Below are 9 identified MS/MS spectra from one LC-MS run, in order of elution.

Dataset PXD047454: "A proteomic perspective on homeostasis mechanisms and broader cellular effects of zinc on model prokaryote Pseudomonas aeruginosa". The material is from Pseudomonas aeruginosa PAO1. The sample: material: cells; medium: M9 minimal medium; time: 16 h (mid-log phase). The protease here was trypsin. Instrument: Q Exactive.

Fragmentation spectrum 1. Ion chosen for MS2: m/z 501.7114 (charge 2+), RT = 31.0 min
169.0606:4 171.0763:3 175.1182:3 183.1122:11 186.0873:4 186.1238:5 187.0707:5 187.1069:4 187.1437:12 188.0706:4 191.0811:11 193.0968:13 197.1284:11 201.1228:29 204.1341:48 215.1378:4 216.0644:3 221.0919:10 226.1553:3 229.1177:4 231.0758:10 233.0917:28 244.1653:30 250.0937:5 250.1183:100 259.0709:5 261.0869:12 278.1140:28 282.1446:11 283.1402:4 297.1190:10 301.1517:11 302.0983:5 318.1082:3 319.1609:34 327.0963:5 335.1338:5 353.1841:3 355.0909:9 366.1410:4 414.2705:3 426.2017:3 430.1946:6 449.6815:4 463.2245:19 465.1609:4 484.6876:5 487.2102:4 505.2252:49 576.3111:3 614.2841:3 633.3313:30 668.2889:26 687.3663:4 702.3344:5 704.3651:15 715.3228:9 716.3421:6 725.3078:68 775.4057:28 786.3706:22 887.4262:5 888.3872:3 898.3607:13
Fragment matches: y2 +GK = 204.1341, y3 +D = 319.1609, y5 +GE = 505.2252, y6 +Y = 668.2889, y7 +G = 725.3078, b2 +NY = 278.1140, b3 +G = 335.1338, y2-18 = 186.1238, y2-17 = 187.1069, y3-18 = 301.1517, y4-18 = 430.1946, y5-18 = 487.2102, b2-17 = 261.0869, b3-17 = 318.1082, a2 = 250.1183, internal GE-18 = 169.0606, internal GE = 187.0707, internal YG-28 = 193.0968, internal YG = 221.0919, internal GED = 302.0983, internal YGED = 465.1609
Rank 1: NYGYGEDGK - high, 99%

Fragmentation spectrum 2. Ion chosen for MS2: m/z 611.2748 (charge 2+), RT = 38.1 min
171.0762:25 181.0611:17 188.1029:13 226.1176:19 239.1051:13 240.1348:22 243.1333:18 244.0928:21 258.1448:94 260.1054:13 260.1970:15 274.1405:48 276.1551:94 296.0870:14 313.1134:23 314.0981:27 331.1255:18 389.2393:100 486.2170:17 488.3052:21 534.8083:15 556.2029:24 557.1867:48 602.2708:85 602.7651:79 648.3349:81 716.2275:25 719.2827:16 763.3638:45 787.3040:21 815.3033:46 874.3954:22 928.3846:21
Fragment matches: y2 +EK = 276.1551, y3 +L = 389.2393, y4 +V = 488.3052, y5 +C[+57.0215] = 648.3349, y6 +D = 763.3638, b3 +QSD = 331.1255, y2-18 = 258.1448, y7-17 = 874.3954, b3-18 = 313.1134, b3-17 = 314.0981, b5-18 = 556.2029, b5-17 = 557.1867, b6-18 = 716.2275, b7-18 = 815.3033, b8-18 = 928.3846, a2 = 188.1029, p-18^2 = 602.2708, p-17^2 = 602.7651, internal LE = 243.1333, internal DQ = 244.0928, internal C[+57.0215]V = 260.1054
Rank 1: QSDQDC[+57.0215]VLEK - high, 99%

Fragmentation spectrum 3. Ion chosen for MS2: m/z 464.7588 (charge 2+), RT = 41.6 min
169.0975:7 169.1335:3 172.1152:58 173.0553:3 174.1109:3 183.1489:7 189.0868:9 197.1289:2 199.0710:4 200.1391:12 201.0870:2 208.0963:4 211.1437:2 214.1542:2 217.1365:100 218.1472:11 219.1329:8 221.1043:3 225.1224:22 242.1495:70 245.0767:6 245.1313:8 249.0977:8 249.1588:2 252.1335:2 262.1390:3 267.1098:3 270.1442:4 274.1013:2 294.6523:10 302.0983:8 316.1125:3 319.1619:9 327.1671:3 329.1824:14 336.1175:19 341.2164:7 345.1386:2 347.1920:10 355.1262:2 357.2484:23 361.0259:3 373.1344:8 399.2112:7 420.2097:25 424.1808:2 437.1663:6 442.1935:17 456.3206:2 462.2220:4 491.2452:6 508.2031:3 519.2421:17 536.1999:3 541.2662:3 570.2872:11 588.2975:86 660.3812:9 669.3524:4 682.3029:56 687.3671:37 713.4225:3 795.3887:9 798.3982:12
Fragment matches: y2 +DK = 262.1390, y3 +G = 319.1619, y4 +T = 420.2097, y5 +A = 491.2452, y6 +P = 588.2975, y6^2 = 294.6523, y7 +V = 687.3671, b2 +IQ = 242.1495, b3 +V = 341.2164, y6-18 = 570.2872, y7-18 = 669.3524, y8-17 = 798.3982, y8-18^2 = 399.2112, b2-17 = 225.1224, a2 = 214.1542, internal PAT-18 = 252.1335, internal PAT = 270.1442, internal TGD = 274.1013, internal PATG = 327.1671, internal ATGD = 345.1386, internal PATGD = 442.1935
Rank 1: IQVPATGDK - high, 99%
Likely interfering peptide: MIYGDEAK [z=2] - y2 = 218.1472, b2 = 245.1313, y3 = 347.1920, y4 = 462.2220, y5 = 519.2421, y6 = 682.3029, y7 = 795.3887

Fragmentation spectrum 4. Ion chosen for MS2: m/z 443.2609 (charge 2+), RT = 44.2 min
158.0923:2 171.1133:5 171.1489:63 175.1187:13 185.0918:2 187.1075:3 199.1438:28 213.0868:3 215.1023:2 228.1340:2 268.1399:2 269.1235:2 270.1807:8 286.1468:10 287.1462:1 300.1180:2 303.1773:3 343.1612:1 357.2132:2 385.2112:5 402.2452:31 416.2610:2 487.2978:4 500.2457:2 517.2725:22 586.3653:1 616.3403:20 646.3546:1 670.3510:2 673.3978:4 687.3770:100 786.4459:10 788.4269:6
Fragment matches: y1 +R = 175.1187, y2 +Q = 303.1773, y3 +V = 402.2452, y4 +D = 517.2725, y5 +V = 616.3403, y6 +A = 687.3770, y7 +V = 786.4459, b2 +VV = 199.1438, b3 +A = 270.1807, y1-17 = 158.0923, y4-17 = 500.2457, y6-17 = 670.3510, y7-17^2 = 385.2112, a2 = 171.1489, internal VA = 171.1133, internal VD-28 = 187.1075, internal VD = 215.1023, internal VQ = 228.1340, internal DVQ = 343.1612
Rank 1: VVAVDVQR - high, 99%

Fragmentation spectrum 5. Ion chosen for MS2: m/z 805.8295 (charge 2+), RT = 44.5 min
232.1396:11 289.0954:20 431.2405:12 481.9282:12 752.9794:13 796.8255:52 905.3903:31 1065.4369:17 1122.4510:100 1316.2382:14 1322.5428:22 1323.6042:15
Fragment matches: y2 +GR = 232.1396, y4 +AQ = 431.2405, y8 = 905.3903, y9 +C[+57.0215] = 1065.4369, y10 +G = 1122.4510, y12 +SI = 1322.5428, b2 +QC[+57.0215] = 289.0954, p-18^2 = 796.8255
Rank 1: QC[+57.0215]SIGC[+57.0215]SEEEAQGR - fairly high, 90%

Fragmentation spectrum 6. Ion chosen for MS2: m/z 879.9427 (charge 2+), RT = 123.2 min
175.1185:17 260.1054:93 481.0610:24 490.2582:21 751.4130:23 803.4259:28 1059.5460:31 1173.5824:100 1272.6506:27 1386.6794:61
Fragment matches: y1 +R = 175.1185, y4 +VSE = 490.2582, y7 +AIE = 803.4259, y10 +GAQ = 1059.5460, y11 +N = 1173.5824, y12 +V = 1272.6506, y13 +N = 1386.6794, b2 +MQ = 260.1054
Rank 1: MQLNVNGAQAIEVSER - high, 99%

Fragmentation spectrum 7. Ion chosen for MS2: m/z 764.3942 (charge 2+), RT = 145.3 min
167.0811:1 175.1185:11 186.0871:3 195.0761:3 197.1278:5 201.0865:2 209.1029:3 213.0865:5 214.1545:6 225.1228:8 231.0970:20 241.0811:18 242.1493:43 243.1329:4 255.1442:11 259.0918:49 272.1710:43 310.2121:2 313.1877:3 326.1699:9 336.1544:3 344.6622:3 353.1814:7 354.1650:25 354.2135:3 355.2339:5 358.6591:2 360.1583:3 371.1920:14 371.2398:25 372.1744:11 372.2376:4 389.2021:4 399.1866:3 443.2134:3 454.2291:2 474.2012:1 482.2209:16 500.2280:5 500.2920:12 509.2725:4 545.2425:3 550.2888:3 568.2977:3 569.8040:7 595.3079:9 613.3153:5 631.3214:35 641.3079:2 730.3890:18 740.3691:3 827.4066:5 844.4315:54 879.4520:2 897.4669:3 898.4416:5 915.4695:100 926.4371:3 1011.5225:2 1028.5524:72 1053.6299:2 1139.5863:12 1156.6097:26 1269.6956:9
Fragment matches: y1 +R = 175.1185, y2 +P = 272.1710, y3 +V = 371.2398, y5 +ME = 631.3214, y6 +V = 730.3890, y7 +N = 844.4315, y8 +A = 915.4695, y9 +L = 1028.5524, y10 +Q = 1156.6097, y11 +L = 1269.6956, b2 +EE = 259.0918, b3 +L = 372.1744, b5 +QL = 613.3153, b8 +ANV = 897.4669, y2-17 = 255.1442, y3-17 = 354.2135, y7-17 = 827.4066, y8-17 = 898.4416, y9-17 = 1011.5225, y10-17 = 1139.5863, y10-18^2 = 569.8040, b2-18 = 241.0811, b3-18 = 354.1650, b4-18 = 482.2209, b5-18 = 595.3079, b8-18 = 879.4520, a2 = 231.0970, internal AN = 186.0871, internal VP = 197.1278, internal LQ-28 = 214.1545, internal EL-18 = 225.1228, internal LQ = 242.1493, internal EL = 243.1329, internal QLA = 313.1877, internal EVP = 326.1699, internal ELQ-18 = 353.1814, internal LQL = 355.2339, internal VME = 360.1583, internal ELQ = 371.1920, internal NVME = 474.2012
Rank 1: EELQLANVMEVPR - high, 99%

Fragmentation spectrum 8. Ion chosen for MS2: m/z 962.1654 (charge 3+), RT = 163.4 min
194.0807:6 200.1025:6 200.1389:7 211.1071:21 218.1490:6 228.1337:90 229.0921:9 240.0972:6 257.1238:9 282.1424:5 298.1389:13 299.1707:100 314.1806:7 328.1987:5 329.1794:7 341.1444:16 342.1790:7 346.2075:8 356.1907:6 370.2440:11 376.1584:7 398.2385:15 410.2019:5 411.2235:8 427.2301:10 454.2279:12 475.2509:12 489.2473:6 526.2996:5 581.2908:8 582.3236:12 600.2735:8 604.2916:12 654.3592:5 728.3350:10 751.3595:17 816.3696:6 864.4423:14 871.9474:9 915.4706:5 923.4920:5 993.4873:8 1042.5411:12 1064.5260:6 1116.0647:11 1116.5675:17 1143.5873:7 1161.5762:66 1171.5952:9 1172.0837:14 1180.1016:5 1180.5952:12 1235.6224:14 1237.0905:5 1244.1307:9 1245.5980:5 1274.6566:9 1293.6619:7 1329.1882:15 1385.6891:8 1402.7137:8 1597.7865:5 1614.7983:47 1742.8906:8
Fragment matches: y2 +AK = 218.1490, y3 +Q = 346.2075, y4 +E = 475.2509, y5 +E = 604.2916, y6 +F = 751.3595, y7 +L = 864.4423, y8 +E = 993.4873, y9 +A = 1064.5260, y10 +P = 1161.5762, y10^2 = 581.2908, y11 +L = 1274.6566, y12 +Q = 1402.7137, y14 +PD = 1614.7983, y15 +K = 1742.8906, y15^2 = 871.9474, y19^2 = 1042.5411, y20^2 +F = 1116.0647, y21^2 +Q = 1180.1016, y22^2 +Q = 1244.1307, y23^2 +V = 1293.6619, y24^2 +A = 1329.1882, b2 +VQ = 228.1337, b3 +A = 299.1707, b4 +V = 398.2385, b5 +Q = 526.2996, b6 +Q = 654.3592, b9 +FGG = 915.4706, y3-18 = 328.1987, y3-17 = 329.1794, y12-17 = 1385.6891, y14-17 = 1597.7865, y21-17^2 = 1171.5952, y22-17^2 = 1235.6224, b2-17 = 211.1071, b3-17 = 282.1424, a2 = 200.1389, a4 = 370.2440, internal QA = 200.1025, internal GGN = 229.0921, internal QQ = 257.1238, internal PAE = 298.1389, internal PDQ = 341.1444, internal GGNI = 342.1790, internal VQQ = 356.1907, internal FGGN = 376.1584, internal LPAE = 411.2235, internal QAVQ = 427.2301, internal PDQL = 454.2279, y20^2 isotope = 1116.5675, y21^2 isotope = 1180.5952
Rank 1: VQAVQQFGGNIKPDQLPAELFEEQAK - high, 99%

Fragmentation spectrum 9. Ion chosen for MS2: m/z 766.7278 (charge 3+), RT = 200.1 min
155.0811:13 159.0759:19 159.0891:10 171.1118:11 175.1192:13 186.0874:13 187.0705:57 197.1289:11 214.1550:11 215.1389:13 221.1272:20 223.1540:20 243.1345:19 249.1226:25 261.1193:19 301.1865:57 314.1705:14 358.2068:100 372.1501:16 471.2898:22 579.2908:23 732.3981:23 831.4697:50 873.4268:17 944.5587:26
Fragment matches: y3 +PGK = 301.1865, y4 +G = 358.2068, y5 +L = 471.2898, y7 +NF = 732.3981, y8 +V = 831.4697, y9 +L = 944.5587, b2 +GE = 187.0705, b4 +GQ = 372.1501, a2 = 159.0759, internal PG = 155.0811, internal LG = 171.1118, internal GQ = 186.0874, internal TL-18 = 197.1289, internal TL = 215.1389, internal LE = 243.1345
Rank 1: GEGQPGDLETLEQLVNFLGPGK - fairly high, 90%